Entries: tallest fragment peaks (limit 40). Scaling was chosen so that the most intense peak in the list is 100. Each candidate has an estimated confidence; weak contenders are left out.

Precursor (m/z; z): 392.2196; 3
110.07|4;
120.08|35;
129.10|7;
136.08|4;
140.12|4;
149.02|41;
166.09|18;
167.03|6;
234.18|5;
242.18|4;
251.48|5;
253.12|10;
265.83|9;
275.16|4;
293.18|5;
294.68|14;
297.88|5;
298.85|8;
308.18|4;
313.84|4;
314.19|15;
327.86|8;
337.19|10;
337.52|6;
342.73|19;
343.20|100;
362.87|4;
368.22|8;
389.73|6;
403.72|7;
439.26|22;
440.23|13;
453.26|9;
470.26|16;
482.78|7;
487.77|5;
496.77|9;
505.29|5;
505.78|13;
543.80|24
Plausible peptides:
1. APRDRRAVSF (confidence 0.90)
Mods: none
Intensity explained: 27%
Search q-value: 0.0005
Protein match: Tetratricopeptide repeat protein 22 (TTC22, Q5TAA0)
Residues: 560-569
Observed mass: 1173.637 Da
Peak assignments:
imm F 120.08
y1 166.09
y2 253.12
y6++ 368.22
b7-NH3++ 403.72
b4 440.23
b8-NH3++ 453.26
b9-NH3++ 496.77
b9++ 505.29
y9-NH3++ 543.80

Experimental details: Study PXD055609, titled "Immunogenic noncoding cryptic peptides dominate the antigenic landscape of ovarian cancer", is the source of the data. Sample source (organism): Homo sapiens. Conditions of this sample: clinical group: metastatic ovarian cancer; extract: HLA class I immunopeptidome. No protease digestion was performed before the peptides were measured. Which instrument and fragmentation? Orbitrap Eclipse and HCD.